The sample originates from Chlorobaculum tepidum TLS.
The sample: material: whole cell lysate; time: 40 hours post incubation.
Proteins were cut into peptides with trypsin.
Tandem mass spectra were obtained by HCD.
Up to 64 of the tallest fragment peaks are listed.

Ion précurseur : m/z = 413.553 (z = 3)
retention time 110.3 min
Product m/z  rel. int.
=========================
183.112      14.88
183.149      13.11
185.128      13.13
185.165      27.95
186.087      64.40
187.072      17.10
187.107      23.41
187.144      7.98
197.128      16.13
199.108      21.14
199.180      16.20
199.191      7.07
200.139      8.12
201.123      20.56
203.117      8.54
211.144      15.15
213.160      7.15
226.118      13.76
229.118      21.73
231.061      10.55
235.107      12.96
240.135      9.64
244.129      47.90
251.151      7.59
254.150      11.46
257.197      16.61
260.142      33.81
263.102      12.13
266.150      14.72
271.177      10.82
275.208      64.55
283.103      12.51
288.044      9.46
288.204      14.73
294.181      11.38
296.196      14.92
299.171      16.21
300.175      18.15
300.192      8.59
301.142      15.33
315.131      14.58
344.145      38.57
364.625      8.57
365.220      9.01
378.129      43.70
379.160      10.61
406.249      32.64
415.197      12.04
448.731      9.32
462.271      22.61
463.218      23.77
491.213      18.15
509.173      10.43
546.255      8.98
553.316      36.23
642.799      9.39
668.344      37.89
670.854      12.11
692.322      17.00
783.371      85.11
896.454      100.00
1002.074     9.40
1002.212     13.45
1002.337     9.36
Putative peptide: VSGVLDDFMKK
Estimated probability: 0.99
PTMs: none | Molecular formula: C55H91N13O17S | Calculated monoisotopic mass: 1237.6377 Da | Matched intensity: 44% | Backbone bonds with an ion: 8 of 10 | From protein: Elongation factor Ts (tsf, Q8KBK7) | Residues: 261-271 | Order taken from the database: V1-S2
Matched peaks: b2 (187.11); b3-H2O (226.12); b3 (244.13); y2-H2O (257.20); y2 (275.21); internal LDD (344.15); internal DDF (378.13); y3 (406.25); y7²⁺ (448.73); internal LDDF (491.21); internal DDFM (509.17); y4 (553.32); y5 (668.34); y6 (783.37); y7 (896.45)